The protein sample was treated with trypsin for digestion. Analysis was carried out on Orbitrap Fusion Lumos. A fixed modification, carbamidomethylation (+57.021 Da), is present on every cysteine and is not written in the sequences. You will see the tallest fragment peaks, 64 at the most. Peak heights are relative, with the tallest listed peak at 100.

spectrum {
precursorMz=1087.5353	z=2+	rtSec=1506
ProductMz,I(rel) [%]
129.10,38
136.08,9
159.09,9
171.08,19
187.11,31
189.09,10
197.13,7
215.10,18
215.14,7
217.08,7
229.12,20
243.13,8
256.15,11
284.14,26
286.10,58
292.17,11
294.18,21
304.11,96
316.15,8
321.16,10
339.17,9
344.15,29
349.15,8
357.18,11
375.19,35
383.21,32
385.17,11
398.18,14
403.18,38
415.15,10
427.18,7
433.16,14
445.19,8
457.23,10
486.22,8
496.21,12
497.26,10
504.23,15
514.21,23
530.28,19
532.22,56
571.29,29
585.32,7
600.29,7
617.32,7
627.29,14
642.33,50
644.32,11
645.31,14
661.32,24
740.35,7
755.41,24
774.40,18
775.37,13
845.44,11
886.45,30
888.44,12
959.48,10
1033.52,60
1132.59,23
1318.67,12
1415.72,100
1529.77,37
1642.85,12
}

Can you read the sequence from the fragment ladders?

Precursor (2+) at m/z 1087.5353: neutral mass 2173.056 Da.

y series, C-terminal end first, starting from the mass of water plus a proton (19.018):
y2 294.18: +275.16 = a gap that may be F + K (this step gives no order)
y(n) 571.29: +277.11 = a gap that may be N + Y (this step gives no order)
y(n) 642.33: +71.04 = A
y(n) 755.41: +113.08 = L/I
y(n) 886.45: +131.04 = M
y(n) 1033.52: +147.07 = F
y(n) 1132.59: +99.07 = V
y(n) 1318.67: +186.08 = W
y(n) 1415.72: +97.05 = P
y(n) 1529.77: +114.05 = N
y(n) 1642.85: +113.08 = L/I
What is left from the last y ion to MH+: 531.21 = a gap, left open

The b series is read from the N-terminus and starts from a proton (1.007):
b2 189.09: +188.08 = a gap that may be S + T (this step gives no order)
b3 304.11: +115.02 = D
b4 403.18: +99.07 = V
b5 532.22: +129.04 = E
b6 645.31: +113.09 = L/I

Putting the steps together: [gap 188.08]DVELNPWVFMLA[gap 277.11][gap 275.16]. This is not a full sequence. I and L are not distinguished.

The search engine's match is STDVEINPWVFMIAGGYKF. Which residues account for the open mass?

- ST: calculated 188.080, observed 188.08
- GGY: calculated 277.106, observed 277.11
- KF: calculated 275.163, observed 275.16
The peptide's calculated mass is 2173.055 Da.

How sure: 99%
Marked peaks: Imm-Y at 136.08, Imm-W at 159.09, b2-H2O at 171.08, int. DV-CO at 187.11, b2 at 189.09, int. DV at 215.10, int. EI-CO at 215.14, int. TD at 217.08, int. VE at 229.12, int. EI at 243.13, int. PW-CO at 256.15, int. PW at 284.14, b3-H2O at 286.10, int. YK at 292.17, y2 at 294.18, b3 at 304.11, int. TDV at 316.15, int. EIN-H2O at 339.17, int. DVE at 344.15, int. AGGY at 349.15, int. EIN at 357.18, a4 at 375.19, int. PWV at 383.21, b4-H2O at 385.17, int. NPW at 398.18, b4 at 403.18, int. TDVE at 445.19, a5 at 504.23, int. PWVF at 530.28, b5 at 532.22, y5 at 571.29, a6 at 617.32, b6-H2O at 627.29, y6 at 642.33, b6 at 645.31, int. PWVFM at 661.32, y7 at 755.41, int. PWVFMI at 774.40, y8 at 886.45, y9 at 1033.52, y10 at 1132.59, y11 at 1318.67, y12 at 1415.72, y13 at 1529.77, y14 at 1642.85